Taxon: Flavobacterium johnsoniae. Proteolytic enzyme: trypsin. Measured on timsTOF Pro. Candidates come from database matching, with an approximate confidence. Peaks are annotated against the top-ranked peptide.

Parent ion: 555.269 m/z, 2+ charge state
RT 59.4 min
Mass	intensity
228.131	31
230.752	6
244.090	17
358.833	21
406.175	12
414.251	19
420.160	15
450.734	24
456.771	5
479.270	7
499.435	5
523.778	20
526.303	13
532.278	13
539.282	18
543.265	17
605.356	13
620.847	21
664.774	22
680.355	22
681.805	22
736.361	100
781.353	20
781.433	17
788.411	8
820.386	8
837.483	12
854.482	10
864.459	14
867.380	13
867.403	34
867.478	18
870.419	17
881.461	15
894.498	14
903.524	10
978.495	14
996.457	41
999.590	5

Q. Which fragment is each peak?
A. 532.278 = y4+ | 736.361 = y6+ | 820.386 = b7+ | 867.403 = y7+ | 996.457 = y8+

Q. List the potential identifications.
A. IEMGFEIDR, probability 0.99